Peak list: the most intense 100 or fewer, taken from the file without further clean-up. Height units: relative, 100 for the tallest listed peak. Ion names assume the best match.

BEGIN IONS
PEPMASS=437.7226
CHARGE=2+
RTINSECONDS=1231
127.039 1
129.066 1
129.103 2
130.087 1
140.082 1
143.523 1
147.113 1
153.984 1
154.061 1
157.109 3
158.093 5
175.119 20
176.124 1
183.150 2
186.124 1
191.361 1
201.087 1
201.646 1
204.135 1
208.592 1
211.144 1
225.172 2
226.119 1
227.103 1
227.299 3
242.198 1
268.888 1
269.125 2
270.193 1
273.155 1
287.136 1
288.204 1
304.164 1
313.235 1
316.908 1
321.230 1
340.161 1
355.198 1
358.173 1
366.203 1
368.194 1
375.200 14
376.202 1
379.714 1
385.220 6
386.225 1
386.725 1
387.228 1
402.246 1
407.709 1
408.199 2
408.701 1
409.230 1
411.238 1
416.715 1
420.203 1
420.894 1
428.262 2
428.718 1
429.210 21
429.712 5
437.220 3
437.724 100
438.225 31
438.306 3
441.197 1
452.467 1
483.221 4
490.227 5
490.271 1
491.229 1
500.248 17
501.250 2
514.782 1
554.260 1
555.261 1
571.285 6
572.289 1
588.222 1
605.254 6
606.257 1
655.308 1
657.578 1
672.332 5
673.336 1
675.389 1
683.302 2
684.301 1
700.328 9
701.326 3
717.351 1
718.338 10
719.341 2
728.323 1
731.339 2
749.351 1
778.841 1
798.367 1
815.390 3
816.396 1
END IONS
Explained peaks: y1+ +R = 175.119 | y2+ +E = 304.164 | y3+ +A = 375.200 | y4+ +D = 490.227 | y5+ +N[+0.9840] = 605.254 | y6+ +L = 718.338 | b2+ +RL = 270.193 | b3+ +N[+0.9840] = 385.220 | b4+ +D = 500.248 | b5+ +A = 571.285 | b6+ +E = 700.328 | y1-H2O+ = 157.109 | y1-NH3+ = 158.093 | y2-NH3+ = 287.136 | y3-NH3+ = 358.173 | y5-NH3+ = 588.222 | b3-NH3+ = 368.194 | b4-NH3+ = 483.221 | b5-NH3+ = 554.260 | b6-NH3+ = 683.302 | a2+ = 242.198 | a6+ = 672.332 | precursor-H2O++ = 428.718 | precursor-NH3++ = 429.210 | precursor++ = 437.724 | internal AE = 201.087 | y1+ M+1 = 176.124 | y3+ M+1 = 376.202 | b3+ M+1 = 386.225 | precursor-NH3++ M+1 = 429.712 | precursor++ M+1 = 438.225 | y4+ M+1 = 491.229 | b4+ M+1 = 501.250 | b5-NH3+ M+1 = 555.261 | b5+ M+1 = 572.289 | y5+ M+1 = 606.257 | a6+ M+1 = 673.336 | b6-NH3+ M+1 = 684.301 | b6+ M+1 = 701.326 | y6+ M+1 = 719.341
ID: RLN[+0.9840]DAER
P(correct): 99%
Calculated monoisotopic mass: 873.4304 Da
Cleavages seen: 6 of 6
Neutral mass: 873.431 Da

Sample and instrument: The sample derives from Arabidopsis thaliana. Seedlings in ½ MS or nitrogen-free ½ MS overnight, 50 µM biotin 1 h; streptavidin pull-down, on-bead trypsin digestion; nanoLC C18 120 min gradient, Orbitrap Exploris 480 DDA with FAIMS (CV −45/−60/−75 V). Sample conditions: strain: Col-0; material: seedlings, 7-day-old; extract: streptavidin pull-down of biotinylated proteins, on-bead trypsin digest. Peptides were produced with trypsin as the protease. The spectra come from Orbitrap Exploris 480, and fragmentation was by HCD.